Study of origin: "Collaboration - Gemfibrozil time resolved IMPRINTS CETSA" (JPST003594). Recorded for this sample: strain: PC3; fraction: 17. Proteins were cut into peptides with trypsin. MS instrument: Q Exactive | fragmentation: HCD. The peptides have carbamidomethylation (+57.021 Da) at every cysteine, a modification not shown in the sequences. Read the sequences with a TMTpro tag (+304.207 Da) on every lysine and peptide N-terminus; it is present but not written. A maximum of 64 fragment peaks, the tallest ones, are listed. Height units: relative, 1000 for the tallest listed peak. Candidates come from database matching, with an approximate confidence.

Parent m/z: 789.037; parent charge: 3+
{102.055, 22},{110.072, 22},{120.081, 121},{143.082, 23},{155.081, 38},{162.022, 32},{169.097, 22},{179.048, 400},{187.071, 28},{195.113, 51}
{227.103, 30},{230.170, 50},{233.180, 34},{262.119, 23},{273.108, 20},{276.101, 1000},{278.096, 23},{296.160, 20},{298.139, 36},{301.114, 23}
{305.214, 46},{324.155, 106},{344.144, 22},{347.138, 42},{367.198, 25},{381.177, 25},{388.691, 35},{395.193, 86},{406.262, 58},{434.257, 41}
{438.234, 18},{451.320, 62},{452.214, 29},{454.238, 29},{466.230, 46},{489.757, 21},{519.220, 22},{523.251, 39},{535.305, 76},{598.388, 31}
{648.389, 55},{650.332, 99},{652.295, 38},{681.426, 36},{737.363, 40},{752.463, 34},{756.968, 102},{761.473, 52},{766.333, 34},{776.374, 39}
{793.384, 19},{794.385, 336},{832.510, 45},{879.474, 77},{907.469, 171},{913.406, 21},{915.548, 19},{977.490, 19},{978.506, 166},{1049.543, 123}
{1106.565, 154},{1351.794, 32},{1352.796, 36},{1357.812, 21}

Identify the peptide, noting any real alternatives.
1. TEDSGLAAGPPEAAGENFAPC | high, 99%

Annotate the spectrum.
y1	179.048
y2	276.101
y3	347.138
b1	406.262
b2	535.305
b3	650.332
b4	737.363
b5	794.385
b6	907.469
b7	978.506
b8	1049.543
b9	1106.565
b5-H2O	776.374
a6	879.474
int. AA	143.082
int. GP	155.081
int. AP	169.097
int. GE	187.071
int. PP	195.113
int. PE	227.103
int. NF	262.119
int. PEA	298.139
int. GEN	301.114
int. PPE	324.155
int. GPPE	381.177
int. PPEA	395.193
int. PPEAA	466.230
int. PPEAAG	523.251
imm(E)	102.055
imm(F)	120.081
intact tag	305.214

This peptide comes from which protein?
FLYWCH family member 2 (FLYWCH2, Q96CP2), residues 112 to 132.